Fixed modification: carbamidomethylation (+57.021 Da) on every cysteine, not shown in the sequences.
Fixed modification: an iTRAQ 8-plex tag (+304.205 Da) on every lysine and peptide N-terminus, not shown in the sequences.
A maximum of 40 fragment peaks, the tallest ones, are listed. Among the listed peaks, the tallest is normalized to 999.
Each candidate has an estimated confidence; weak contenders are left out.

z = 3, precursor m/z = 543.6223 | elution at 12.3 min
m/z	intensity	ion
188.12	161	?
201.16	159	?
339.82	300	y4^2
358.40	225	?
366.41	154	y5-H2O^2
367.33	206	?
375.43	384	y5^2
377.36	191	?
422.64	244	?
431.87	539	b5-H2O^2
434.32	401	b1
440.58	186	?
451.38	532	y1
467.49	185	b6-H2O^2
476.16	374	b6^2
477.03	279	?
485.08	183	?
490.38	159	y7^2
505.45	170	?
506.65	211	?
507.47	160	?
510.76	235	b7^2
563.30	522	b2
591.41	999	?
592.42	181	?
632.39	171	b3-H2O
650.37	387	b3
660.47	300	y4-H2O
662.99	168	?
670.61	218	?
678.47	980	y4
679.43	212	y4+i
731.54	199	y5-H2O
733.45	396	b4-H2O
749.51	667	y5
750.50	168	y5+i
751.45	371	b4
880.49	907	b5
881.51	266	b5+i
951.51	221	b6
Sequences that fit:
1. EESTEAS(-h2o)ASK [toss-up]
2. EESTEASAS(-h2o)K [long shot]
The fragments leave the site open.
Measured neutral mass: 1627.845 Da

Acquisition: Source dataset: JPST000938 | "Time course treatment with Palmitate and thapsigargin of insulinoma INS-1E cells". The sample is from Rattus rattus. Sample details: material: INS-1E insulinoma cells; strain: INS-1E. Proteolytic enzyme: trypsin. Acquired on LTQ Orbitrap Velos with CID. The fragment scans are low resolution (about ±0.5 m/z).